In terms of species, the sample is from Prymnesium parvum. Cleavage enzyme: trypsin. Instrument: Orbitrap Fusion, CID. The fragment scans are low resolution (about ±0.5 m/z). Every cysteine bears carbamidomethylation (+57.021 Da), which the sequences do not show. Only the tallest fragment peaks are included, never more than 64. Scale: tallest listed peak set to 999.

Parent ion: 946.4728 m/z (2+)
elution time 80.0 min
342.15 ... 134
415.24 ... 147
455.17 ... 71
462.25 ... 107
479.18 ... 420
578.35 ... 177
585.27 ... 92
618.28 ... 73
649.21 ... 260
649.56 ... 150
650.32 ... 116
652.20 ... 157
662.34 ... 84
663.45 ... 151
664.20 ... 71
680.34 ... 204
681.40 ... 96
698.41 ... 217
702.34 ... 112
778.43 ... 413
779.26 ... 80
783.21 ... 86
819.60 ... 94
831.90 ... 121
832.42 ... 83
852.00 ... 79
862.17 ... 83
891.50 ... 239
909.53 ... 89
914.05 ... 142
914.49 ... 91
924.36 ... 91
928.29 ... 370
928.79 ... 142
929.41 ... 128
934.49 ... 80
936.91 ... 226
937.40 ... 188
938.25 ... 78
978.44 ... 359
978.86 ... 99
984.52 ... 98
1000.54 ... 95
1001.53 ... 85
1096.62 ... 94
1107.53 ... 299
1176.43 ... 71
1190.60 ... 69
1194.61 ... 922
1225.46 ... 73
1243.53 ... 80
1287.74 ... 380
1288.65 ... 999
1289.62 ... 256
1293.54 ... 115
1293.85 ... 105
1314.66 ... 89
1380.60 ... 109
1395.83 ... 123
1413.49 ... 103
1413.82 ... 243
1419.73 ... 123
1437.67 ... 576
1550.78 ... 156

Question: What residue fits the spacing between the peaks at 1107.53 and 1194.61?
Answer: Difference 87.08, in line with serine (S) (residue mass 87.03).

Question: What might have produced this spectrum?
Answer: VNQIGSVSESIEAVNM[Oxidation]AK
Assignment confidence: confident, 99%

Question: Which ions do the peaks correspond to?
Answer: {"b3": 342.15, "b4": 455.17, "y4-17": 462.25, "y4": 479.18, "y5": 578.35, "y6": 649.21, "b7-18": 680.34, "b7": 698.41, "y7": 778.43, "y7 M+1": 779.26, "y8": 891.50, "b9": 914.49, "precursor-18^2+": 937.40, "y9": 978.44, "b10-17": 984.52, "b10": 1001.53, "b11-18": 1096.62, "y10": 1107.53, "y11-18": 1176.43, "y11": 1194.61, "b12": 1243.53, "y12": 1293.54, "b13": 1314.66, "y13": 1380.60, "b14": 1413.82, "y14-18": 1419.73, "y14": 1437.67, "y15": 1550.78}